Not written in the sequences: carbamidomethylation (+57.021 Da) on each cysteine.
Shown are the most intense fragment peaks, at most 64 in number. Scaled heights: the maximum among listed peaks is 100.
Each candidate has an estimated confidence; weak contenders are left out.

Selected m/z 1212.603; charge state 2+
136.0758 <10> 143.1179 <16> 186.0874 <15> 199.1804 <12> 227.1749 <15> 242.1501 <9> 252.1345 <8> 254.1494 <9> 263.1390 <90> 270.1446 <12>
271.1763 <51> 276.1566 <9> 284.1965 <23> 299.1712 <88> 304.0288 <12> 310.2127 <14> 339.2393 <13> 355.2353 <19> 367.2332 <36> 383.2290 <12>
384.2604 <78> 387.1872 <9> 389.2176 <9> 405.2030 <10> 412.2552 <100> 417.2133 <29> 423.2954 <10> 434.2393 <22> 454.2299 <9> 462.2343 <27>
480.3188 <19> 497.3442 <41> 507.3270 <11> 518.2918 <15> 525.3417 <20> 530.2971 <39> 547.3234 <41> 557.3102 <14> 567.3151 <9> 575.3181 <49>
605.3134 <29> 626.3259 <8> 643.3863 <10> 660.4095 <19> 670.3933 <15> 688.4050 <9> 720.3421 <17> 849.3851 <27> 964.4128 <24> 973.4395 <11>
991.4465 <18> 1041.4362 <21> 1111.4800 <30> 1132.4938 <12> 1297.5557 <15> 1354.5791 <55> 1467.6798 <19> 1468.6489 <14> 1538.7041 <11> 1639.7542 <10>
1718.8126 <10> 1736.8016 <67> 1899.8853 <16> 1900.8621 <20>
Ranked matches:
- GAGILIYPTAIGWFDEDSLEEK, confident, 99%
Mods: none
Theoretical neutral mass: 2423.1897 Da
Share of listed intensity explained: 61%
Backbone bonds with an ion: 17 of 21
Precursor neutral mass: 2423.191 Da
Annotated peaks: 136.0758: imm. Y; 186.0874: b3; 199.1804: internal IL-CO; 227.1749: internal IL; 242.1501: internal AGI; 252.1345: internal PTA-H2O; 270.1446: internal PTA; 271.1763: a4; 276.1566: y2; 284.1965: internal GIL; 299.1712: b4; 355.2353: internal AGIL; 383.2290: internal PTAI; 384.2604: a5; 387.1872: y3-H2O; 405.2030: y3; 412.2552: b5; 497.3442: a6; 507.3270: b6-H2O; 525.3417: b6; 605.3134: y5; 660.4095: a7; 670.3933: b7-H2O; 688.4050: b7; 720.3421: y6; 849.3851: y7; 964.4128: y8; 1111.4800: y9; 1297.5557: y10; 1354.5791: y11; 1467.6798: y12; 1538.7041: y13; 1639.7542: y14; 1718.8126: y15-H2O; 1736.8016: y15; 1899.8853: y16

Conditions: The sample derives from Helicobacter cinaedi CCUG 18818 = ATCC BAA-847. Sample conditions: strain: ATCC BAA-847. Digest: trypsin. Recorded on Q Exactive HF.